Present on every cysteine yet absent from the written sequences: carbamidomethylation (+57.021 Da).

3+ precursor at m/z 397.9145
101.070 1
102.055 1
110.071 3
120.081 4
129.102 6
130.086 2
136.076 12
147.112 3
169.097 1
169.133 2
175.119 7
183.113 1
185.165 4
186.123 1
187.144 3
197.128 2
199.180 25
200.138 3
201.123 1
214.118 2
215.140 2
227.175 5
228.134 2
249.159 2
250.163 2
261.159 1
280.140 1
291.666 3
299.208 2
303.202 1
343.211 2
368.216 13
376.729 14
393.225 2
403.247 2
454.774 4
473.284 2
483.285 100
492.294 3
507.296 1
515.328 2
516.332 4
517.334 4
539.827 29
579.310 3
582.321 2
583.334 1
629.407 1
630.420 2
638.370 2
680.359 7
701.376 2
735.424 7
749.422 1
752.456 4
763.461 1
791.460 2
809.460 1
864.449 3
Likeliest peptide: LLGGVPGVRPAR (99%)
Modified residues: none | Chemical formula: C53H94N18O13 | Cleavages seen: 6 of 11 | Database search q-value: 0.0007 | Observed mass: 1190.722 Da
Assignments:
* 175.119 = y1
* 343.211 = y3
* 752.456 = y7
* 376.729 = y7^2+
* 454.774 = y9^2+
* 483.285 = y10^2+
* 539.827 = y11^2+
* 227.175 = b2
* 638.370 = y6-17
* 735.424 = y7-17
* 368.216 = y7-17^2+
* 199.180 = a2
* 169.097 = int. PA
* 169.133 = int. VP-28
* 197.128 = int. VP
* 214.118 = int. GGV
* 228.134 = int. LGG
Looks chimeric with: HAALVPMQVAR (3+, m/z 398.22): b3 280.140, b4 393.225, y4 473.284, b5 492.294, y6 701.376

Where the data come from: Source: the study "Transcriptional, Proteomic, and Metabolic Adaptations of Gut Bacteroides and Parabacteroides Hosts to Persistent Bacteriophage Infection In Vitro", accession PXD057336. Digest: trypsin. Which instrument and fragmentation? Orbitrap Exploris 480 and HCD.